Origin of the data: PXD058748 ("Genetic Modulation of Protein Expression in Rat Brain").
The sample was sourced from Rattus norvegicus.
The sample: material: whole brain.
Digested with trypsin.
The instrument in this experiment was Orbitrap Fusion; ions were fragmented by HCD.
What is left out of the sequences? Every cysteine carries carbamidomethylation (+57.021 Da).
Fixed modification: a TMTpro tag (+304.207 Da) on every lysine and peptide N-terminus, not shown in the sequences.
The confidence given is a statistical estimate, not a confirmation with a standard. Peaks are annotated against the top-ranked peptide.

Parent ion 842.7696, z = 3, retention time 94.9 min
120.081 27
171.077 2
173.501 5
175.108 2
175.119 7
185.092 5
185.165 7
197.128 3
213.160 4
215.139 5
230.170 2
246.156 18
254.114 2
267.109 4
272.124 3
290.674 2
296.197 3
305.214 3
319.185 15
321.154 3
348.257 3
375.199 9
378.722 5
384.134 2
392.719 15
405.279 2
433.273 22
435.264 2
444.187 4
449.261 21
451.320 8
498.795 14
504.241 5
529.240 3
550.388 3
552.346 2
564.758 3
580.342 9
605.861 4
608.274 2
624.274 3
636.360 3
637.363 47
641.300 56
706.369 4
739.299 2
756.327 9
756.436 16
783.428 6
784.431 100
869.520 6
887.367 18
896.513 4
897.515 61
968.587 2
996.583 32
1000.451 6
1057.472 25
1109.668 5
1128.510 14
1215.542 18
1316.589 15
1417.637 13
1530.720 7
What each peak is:
| m/z | ion |
|---|---|
| 175.12 | y1 |
| 246.16 | y2 |
| 375.20 | y3 |
| 504.24 | y4 |
| 641.30 | y5 |
| 321.15 | y5(2+) |
| 756.33 | y6 |
| 887.37 | y7 |
| 444.19 | y7(2+) |
| 1000.45 | y8 |
| 1057.47 | y9 |
| 529.24 | y9(2+) |
| 1128.51 | y10 |
| 564.76 | y10(2+) |
| 1215.54 | y11 |
| 608.27 | y11(2+) |
| 1316.59 | y12 |
| 1417.64 | y13 |
| 1530.72 | y14 |
| 433.27 | b1 |
| 580.34 | b2 |
| 637.36 | b3 |
| 784.43 | b4 |
| 897.52 | b5 |
| 996.58 | b6 |
| 1109.67 | b7 |
| 624.27 | y5-17 |
| 739.30 | y6-17 |
| 405.28 | a1 |
| 552.35 | a2 |
| 756.44 | a4 |
| 869.52 | a5 |
| 968.59 | a6 |
| 185.17 | internal IV-28 |
| 197.13 | internal LT-18 |
| 213.16 | internal IV |
| 215.14 | internal LT |
| 267.11 | internal HE |
| 384.13 | internal MDH |
| 120.08 | imm F |
| 305.21 | cleaved tag |
Possible identities:
1. QFGFIVLTTSAGIMDHEEAR | 99%
Molecular formula: C106[13C]7H177N27[15N]2O34S
Calculated monoisotopic mass: 2525.2909 Da
Bonds covered: 19 of 19
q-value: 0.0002
Residues whose order the peaks leave open: none